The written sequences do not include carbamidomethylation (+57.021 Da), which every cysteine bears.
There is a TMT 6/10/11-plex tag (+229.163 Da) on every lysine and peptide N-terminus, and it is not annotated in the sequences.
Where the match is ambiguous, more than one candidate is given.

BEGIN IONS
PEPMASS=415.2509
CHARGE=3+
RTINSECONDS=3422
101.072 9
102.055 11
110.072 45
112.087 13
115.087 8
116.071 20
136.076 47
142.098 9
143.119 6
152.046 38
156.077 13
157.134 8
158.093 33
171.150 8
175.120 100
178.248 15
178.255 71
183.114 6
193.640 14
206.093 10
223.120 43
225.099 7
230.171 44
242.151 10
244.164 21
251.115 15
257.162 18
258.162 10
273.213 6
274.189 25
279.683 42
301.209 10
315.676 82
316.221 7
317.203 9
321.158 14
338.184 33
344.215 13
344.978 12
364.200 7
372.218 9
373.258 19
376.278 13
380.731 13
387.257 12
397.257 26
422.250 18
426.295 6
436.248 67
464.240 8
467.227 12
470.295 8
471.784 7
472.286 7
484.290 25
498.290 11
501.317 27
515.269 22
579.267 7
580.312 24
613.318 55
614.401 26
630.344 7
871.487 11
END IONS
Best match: REDLQVVR
ID confidence: secure
Formula: C50[13C]4H95N16[15N]O16
Theoretical neutral mass: 1242.7247 Da
Precursor error: +4.9 ppm
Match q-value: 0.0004
Protein match: L-threonine dehydratase (ilvA, B8FYH6)
Protein positions: 43-50
Species: Desulfitobacterium hafniense
Labelled peaks:
Q immonium 101.072
E immonium 102.055
R-17 immonium 112.087
y1-17 158.093
y1 175.120
b1^2+ 193.640
tag ion 230.171
y2-17 257.162
b2^2+ 258.162
y2 274.189
b3^2+ 315.676
b4^2+ 372.218
y3 373.258
b5^2+ 436.248
y4-17 484.290
b2-17 498.290
y4 501.317
b3-17 613.318
y5 614.401
b3 630.344
b5 871.487

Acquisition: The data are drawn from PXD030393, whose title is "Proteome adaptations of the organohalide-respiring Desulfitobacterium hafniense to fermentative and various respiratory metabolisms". The analysed material came from Desulfitobacterium hafniense DCB-2. Sample details: strain: DCB-2; material: cells; extract: OFF-Gel peptide fraction; fraction: 04. Cleavage enzyme: trypsin. The mass spectrometer used was Orbitrap Fusion Lumos, with HCD as the fragmentation method.